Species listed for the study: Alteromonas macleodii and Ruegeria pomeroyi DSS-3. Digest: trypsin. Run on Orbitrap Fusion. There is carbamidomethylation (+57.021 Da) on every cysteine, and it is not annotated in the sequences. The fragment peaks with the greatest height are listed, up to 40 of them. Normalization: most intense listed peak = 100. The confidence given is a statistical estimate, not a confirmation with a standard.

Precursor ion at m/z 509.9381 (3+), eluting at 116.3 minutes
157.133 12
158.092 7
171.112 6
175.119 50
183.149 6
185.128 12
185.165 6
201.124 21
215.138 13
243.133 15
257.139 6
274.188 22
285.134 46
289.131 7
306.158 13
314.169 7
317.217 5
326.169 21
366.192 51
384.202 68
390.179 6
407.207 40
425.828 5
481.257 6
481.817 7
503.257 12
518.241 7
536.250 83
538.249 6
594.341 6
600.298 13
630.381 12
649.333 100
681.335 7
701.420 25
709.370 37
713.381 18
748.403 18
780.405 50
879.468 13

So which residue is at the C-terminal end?
Arginine, symbol R.

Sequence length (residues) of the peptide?
The peptide is 13 residues long.

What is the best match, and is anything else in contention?
HFVPLDAVIETMR (secure, 99%)

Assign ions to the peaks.
y_1-NH3 (158.092); internal AV (171.112); y_1 (175.119); internal IE-CO (215.138); internal IE (243.133); a_2 (257.139); b_2 (285.134); y_2-NH3 (289.131); y_2 (306.158); internal PLD (326.169); b_3-H2O (366.192); b_3 (384.202); y_3-NH3 (390.179); y_3 (407.207); b_4 (481.257); y_4-H2O (518.241); y_4 (536.250); b_5 (594.341); y_5 (649.333); b_6 (709.370); y_6 (748.403); b_7 (780.405); b_8 (879.468)